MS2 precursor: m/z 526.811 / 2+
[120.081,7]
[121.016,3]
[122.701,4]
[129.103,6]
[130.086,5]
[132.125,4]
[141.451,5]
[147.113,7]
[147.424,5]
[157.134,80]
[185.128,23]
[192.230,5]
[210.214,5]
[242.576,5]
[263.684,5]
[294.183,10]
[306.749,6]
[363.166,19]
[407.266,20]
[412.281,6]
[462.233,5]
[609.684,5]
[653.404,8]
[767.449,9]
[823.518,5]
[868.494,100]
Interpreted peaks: y1 (147.113), y2 (294.183), y3 (407.266), y5 (653.404), y6 (767.449), y7 (868.494), b2 (185.128), y1-18 (129.103), y1-17 (130.086), a2 (157.134), internal TNF (363.166), internal TNFV (462.233), immonium F (120.081)
Plausible peptides:
- AITNFVLFK, probability 0.99
Bond coverage: 6 of 8 | Protein match: histone acetyltransferase (LOC113499825, A0A7E5W696) | Position in protein: 210-218 | Species: Trichoplusia ni | Order taken from the database: A1-I2, F5-V6

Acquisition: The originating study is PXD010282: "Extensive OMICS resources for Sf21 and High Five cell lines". Species in the dataset: Spodoptera frugiperda and Trichoplusia ni. Conditions of this sample: strain: High Five; material: cells; extract: tryptic peptides, high pH reversed-phase prefractionated; method: MaxQuant Andromeda peak list, HCD FTMS. The proteins were cleaved with trypsin. The software merged each recognised isotope cluster into one peak at charge 1.